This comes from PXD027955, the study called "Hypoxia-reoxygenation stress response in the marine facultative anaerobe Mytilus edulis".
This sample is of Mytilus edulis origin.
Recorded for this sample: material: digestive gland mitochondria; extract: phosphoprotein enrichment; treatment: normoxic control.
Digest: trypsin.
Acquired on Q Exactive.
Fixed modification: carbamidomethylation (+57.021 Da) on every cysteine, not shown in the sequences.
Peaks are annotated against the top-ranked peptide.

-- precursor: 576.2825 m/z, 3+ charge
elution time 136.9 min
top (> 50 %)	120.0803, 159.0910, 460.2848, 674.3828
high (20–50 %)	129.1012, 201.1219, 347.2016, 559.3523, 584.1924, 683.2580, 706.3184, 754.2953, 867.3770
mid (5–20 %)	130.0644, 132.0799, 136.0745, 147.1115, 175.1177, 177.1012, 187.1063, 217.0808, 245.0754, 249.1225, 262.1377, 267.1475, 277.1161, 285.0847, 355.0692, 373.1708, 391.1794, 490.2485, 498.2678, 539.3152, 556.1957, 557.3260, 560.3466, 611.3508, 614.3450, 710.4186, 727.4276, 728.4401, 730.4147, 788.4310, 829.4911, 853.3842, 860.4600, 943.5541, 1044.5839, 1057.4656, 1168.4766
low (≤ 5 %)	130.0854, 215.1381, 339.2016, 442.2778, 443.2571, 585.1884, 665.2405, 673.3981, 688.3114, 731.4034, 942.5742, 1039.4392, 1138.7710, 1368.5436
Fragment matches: y1 = 175.1177 | y3 = 347.2016 | y4 = 460.2848 | y5 = 559.3523 | y6 = 674.3828 | y7 = 860.4600 | y9 = 1044.5839 | b2 = 217.0808 | b5 = 584.1924 | b6 = 683.2580 | b7 = 754.2953 | b8 = 867.3770 | b10 = 1168.4766 | y4-H2O = 442.2778 | y4-NH3 = 443.2571 | a5 = 556.1957 | internal LT = 215.1381 | immonium W = 159.0910
Suggested sequence: DTDDHVALWDVLTAR
Confidence: confident
Elemental formula: C75H115N21O26
Error: -3.8 ppm
Explained intensity: 46%
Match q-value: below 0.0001
Protein match: WDR48 (MEDL_50849, A0A8S3TXZ6)
Position in protein: 153-167
Protein's organism: Mytilus edulis
Residues whose order the peaks leave open: D1-T2, D3-H5, T13-A14